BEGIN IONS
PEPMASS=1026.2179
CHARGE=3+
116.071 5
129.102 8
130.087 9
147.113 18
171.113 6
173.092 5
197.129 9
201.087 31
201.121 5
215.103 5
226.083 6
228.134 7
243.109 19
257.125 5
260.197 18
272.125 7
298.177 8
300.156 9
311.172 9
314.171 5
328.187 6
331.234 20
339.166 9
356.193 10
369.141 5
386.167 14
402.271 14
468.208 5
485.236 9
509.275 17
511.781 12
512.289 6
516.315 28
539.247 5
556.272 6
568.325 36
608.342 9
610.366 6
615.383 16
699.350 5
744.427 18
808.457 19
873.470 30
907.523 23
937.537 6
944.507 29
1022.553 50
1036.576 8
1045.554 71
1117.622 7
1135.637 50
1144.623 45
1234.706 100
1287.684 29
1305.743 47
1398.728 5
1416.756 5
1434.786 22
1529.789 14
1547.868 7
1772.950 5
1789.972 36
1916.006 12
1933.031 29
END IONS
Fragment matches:
147.113 → y1 +K
260.197 → y2 +L
331.234 → y3 +A
402.271 → y4 +A
516.315 → y5 +N
615.383 → y6 +V
744.427 → y7 +E
873.470 → y8 +E
944.507 → y9 +A
1045.554 → y10 +T
1144.623 → y11 +V
1287.684 → y12 +E(+14.02)
1529.789 → y14 +NQ
197.129 → b2 +VP
298.177 → b3 +T
509.275 → b5 +PN
608.342 → b6 +V
808.457 → b8 +SL
907.523 → b9 +V
1022.553 → b10 +D
1135.637 → b11 +L
1234.706 → b12 +V
1305.743 → b13 +A
1434.786 → b14 +E
1547.868 → b15 +L
1789.972 → b17 +NQ
1933.031 → b18 +E(+14.02)
129.102 → y1-H2O
130.087 → y1-NH3
1117.622 → b11-H2O
1772.950 → b17-NH3
1916.006 → b18-NH3
171.113 → internal-VA
173.092 → internal-TA
201.087 → internal-AE
215.103 → internal-VD
228.134 → internal-LN
243.109 → internal-NQ
257.125 → internal-NAA
272.125 → internal-QE(+14.02)
300.156 → internal-VAE
311.172 → internal-PNV
314.171 → internal-AEL
328.187 → internal-LVD
356.193 → internal-LNQ
386.167 → internal-NQE(+14.02)
485.236 → internal-ELNQ
Ranked matches:
1. VPTPNVSLVDLVAELNQE(+14.02)VTAEEVNAALK	highly likely, 85%
2. another sequence or form	less likely, 15%
Modifications: methylation on E18
Chemical formula: C135H226N34O47
Monoisotopic mass: 3075.6340 Da
Mass error: -0.7 ppm
Explained intensity: 88%
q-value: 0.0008
Taxon: Bacillus subtilis

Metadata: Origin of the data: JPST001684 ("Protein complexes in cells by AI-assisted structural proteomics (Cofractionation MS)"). Sample source (organism): Bacillus subtilis subsp. subtilis str. 168. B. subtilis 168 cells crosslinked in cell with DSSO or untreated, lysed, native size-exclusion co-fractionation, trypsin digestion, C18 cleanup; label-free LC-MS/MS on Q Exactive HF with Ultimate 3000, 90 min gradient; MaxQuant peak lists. Experimental condition: strain: 168. The protease used was trypsin.